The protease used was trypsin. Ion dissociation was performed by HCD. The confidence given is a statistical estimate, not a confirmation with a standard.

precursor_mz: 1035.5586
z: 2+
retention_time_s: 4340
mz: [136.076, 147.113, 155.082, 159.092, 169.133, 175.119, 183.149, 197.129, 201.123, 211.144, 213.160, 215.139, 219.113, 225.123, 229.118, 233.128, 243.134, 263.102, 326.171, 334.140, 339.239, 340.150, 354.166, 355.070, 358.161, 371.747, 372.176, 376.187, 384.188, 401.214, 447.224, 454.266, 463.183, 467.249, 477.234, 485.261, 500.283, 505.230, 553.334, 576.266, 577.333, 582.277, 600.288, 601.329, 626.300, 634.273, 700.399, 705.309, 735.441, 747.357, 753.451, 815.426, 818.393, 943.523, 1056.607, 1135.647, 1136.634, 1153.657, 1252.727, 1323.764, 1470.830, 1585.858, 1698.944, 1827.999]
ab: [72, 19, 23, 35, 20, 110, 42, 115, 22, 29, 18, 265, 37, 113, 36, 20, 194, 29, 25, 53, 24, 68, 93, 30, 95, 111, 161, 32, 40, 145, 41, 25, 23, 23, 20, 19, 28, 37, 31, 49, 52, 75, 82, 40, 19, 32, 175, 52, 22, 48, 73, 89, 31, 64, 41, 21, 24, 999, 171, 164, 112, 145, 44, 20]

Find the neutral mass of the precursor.
In daltons, 2069.103, from (m/z − 1.00728) × 2.

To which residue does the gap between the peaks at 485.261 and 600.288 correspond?
Measured gap 115.027 versus residue mass 115.027: a match to aspartate (D).

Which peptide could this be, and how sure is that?
EIELDFAVPLKDVTVPER, 0.99

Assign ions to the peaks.
169.133: VP-CO internal; 175.119: y1+; 183.149: PL-CO internal; 197.129: VP internal; 201.123: VT internal; 211.144: PL internal; 215.139: a2+; 219.113: FA internal; 225.123: b2-H2O+; 229.118: LD internal; 243.134: b2+; 263.102: DF internal; 326.171: VPE internal; 334.140: DFA internal; 339.239: PLK internal; 340.150: ELD-H2O internal; 354.166: b3-H2O+; 358.161: ELD internal; 372.176: b3+; 376.187: LDF internal; 384.188: y3-NH3+; 401.214: y3+; 447.224: LDFA internal; 454.266: PLKD internal; 467.249: b4-H2O+; 485.261: b4+; 500.283: y4+; 505.230: ELDF internal; 553.334: PLKDV internal; 577.333: y10++; 582.277: b5-H2O+; 600.288: b5+; 601.329: y5+; 700.399: y6+; 747.357: b6+; 815.426: y7+; 818.393: b7+; 943.523: y8+; 1056.607: y9+; 1135.647: y10-H2O+; 1136.634: y10-NH3+; 1153.657: y10+; 1252.727: y11+; 1323.764: y12+; 1470.830: y13+; 1585.858: y14+; 1698.944: y15+; 1827.999: y16+

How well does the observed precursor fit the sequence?
Theory gives m/z 1035.5595; the error is then -0.9 ppm.

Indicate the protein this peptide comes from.
Titin (TTN, Q8WZ42), residues 12410 to 12427.

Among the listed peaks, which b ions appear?
b2, b3, b4, b5, b6 and b7.

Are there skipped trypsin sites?
1 in total, after K11.